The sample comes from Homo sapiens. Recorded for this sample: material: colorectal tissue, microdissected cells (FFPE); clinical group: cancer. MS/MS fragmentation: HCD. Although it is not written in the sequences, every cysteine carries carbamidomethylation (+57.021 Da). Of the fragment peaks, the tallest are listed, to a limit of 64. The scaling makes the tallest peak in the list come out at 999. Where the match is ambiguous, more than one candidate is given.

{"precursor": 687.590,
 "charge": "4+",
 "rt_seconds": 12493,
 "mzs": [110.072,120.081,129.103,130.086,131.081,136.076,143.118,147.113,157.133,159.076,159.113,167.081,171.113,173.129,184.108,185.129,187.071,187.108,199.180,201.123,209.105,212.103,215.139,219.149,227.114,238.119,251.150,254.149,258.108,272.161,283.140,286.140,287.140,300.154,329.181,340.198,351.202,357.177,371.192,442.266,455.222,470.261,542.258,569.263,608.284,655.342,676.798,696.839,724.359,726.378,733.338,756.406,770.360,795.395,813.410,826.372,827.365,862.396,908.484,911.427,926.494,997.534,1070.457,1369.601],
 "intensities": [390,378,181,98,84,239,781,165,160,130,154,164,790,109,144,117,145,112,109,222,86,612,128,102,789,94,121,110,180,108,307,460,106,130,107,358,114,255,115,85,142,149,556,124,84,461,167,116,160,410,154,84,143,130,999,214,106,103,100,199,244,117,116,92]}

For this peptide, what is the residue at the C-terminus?
Residue: alanine (A).

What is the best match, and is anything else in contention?
VADALTNAVAHVDDM[+15.9949]PNALSALSDLHA
Assignment confidence: firm

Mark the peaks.
mz,ion
227.114,y2
340.198,y3
455.222,y4
542.258,y5
655.342,y6
726.378,y7
813.410,y8
997.534,y10
171.113,b2
286.140,b3
357.177,b4
470.261,b5
926.494,b10
696.839,b14^2
770.360,b15^2
911.427,b18^2
209.105,y2-H2O
795.395,y8-H2O
908.484,b10-H2O
143.118,a2
329.181,a4
442.266,a5
131.081,internal SA-CO
157.133,internal AL-CO
159.076,internal SA
173.129,internal LS-CO
184.108,internal PN-CO
185.129,internal AL
187.071,internal AD
201.123,internal LS
212.103,internal PN
215.139,internal LT
251.150,internal LH
254.149,internal ALS-H2O
258.108,internal ADA
272.161,internal ALS
283.140,internal PNA
300.154,internal DAL
371.192,internal ADAL
110.072,Imm-H

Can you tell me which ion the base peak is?
Assignment for m/z 813.410: y8, i.e. the last 8 residues (SALSDLHA), charge 1+.